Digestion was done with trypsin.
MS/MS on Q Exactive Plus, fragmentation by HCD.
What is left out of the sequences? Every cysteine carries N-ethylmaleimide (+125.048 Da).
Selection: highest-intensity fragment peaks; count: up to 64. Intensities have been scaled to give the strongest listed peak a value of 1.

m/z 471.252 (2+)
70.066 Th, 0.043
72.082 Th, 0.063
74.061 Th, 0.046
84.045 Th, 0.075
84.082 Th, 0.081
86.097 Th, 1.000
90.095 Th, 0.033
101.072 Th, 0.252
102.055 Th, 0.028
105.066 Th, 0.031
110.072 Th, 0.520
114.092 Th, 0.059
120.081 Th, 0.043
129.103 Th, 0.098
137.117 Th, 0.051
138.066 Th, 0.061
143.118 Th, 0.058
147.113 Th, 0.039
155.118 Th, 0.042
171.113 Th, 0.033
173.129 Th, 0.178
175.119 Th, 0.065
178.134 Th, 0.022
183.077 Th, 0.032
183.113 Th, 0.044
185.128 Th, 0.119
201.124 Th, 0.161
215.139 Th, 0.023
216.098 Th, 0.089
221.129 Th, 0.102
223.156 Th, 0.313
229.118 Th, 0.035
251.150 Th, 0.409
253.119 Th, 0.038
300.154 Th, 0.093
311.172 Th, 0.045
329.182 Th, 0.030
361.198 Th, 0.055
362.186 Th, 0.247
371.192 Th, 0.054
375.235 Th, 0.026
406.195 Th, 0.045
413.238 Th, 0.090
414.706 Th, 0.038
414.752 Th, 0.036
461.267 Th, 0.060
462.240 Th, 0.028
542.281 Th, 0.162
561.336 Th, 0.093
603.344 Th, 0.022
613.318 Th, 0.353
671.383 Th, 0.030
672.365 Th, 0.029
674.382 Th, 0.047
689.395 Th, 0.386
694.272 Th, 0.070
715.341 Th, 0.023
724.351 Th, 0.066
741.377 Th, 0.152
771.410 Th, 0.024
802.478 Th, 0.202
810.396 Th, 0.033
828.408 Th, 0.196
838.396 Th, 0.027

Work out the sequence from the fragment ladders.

Converting the precursor at m/z 471.252 (2+) to neutral mass gives 940.489 Da.

Reading from the C-terminal end, the y series starts at water plus a proton (19.018):
y1 185.128: +166.110 = R(+10.01)
y2 300.154: +115.026 = D
y3 413.238: +113.084 = L/I
y4 542.281: +129.043 = E
y5 613.318: +71.037 = A
y6 741.377: +128.059 = Q
y7 828.408: +87.031 = S
Remaining mass between the last y ion and MH+: 113.09 = L/I

b fragments, read from the N-terminus, starting with one proton (1.007):
b2 201.124: +200.117 = perhaps L/I + S, or T + V (order unknown)
b3 329.182: +128.058 = Q

This spectrum was matched to LSQAEIDR(+10), which has a computed mass of 940.485 Da. These steps cannot tell L from I.

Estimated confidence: 0.99
What each peak is: 86.097: Imm-L/I, 613.318: y5, 101.072: Imm-Q, 362.186: y6-H2O^2, 828.408: y7, 173.129: a2, 542.281: y4, 201.124: b2, 741.377: y6, 185.128: y1, 300.154: y2, 413.238: y3, 216.098: SQ internal, 84.045: Imm-E-H2O, 724.351: y6-NH3, 371.192: y6^2, 406.195: y7-NH3^2, 311.172: b3-H2O, 183.113: b2-H2O, 414.706: y7^2, 229.118: ID internal, 810.396: y7-H2O, 329.182: b3, 102.055: Imm-E, 462.240: parent-H2O^2